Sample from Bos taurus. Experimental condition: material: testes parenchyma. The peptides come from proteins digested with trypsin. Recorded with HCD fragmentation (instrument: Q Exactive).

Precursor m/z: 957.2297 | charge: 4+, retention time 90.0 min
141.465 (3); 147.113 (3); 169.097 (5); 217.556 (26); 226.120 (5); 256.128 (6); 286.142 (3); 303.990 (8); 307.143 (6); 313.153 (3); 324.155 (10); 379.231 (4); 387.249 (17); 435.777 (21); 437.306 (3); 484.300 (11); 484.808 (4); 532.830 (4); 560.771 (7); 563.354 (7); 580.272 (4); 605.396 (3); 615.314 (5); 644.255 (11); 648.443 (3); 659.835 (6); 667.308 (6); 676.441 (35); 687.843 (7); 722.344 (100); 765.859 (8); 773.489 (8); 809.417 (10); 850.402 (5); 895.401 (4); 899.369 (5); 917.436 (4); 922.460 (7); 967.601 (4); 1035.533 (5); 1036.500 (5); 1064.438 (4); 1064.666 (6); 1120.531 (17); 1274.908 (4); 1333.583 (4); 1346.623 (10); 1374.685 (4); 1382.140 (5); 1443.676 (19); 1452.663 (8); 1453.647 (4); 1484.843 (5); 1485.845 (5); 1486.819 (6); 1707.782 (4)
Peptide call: APAPLLLPPPPPPPEPQSSEDPASPPEPQDLSSSVC[+57.0215]K
Confidence: 0.90
Modifications: carbamidomethylation on C36 | Matched intensity: 60% | Backbone bonds with an ion: 15 of 36 | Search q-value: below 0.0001 | Source protein: Methyl-CpG-binding protein 2 (MECP2, A0AAA9TXS8) | Residues: 434-470 | Species: Bos taurus | Neutral mass: 3824.890 Da | Order not fixed by the main ion series: A1-P2, A3-L6, P12-E15, P16-A23, P26-E27, P28-L31, S33-V35
Ion assignments:
| m/z | ion |
|---|---|
| 147.113 | y1 |
| 169.097 | b2 |
| 226.120 | int(PQ) |
| 256.128 | int(PAS) |
| 307.143 | y2 |
| 313.153 | int(PQS) |
| 324.155 | int(PPE) |
| 379.231 | int(PAPL) |
| 560.771 | y10++ |
| 563.354 | b6 |
| 580.272 | y5 |
| 615.314 | int(PPPPPE) |
| 644.255 | int(PQSSED) |
| 648.443 | a7 |
| 667.308 | y6 |
| 676.441 | b7 |
| 722.344 | y13++ |
| 765.859 | y14++ |
| 773.489 | b8 |
| 967.601 | b10 |
| 1064.666 | b11 |
| 1120.531 | y10 |
| 1346.623 | y12 |
| 1443.676 | y13 |
| 1484.843 | b15 |
| 1485.845 | b15 iso1 |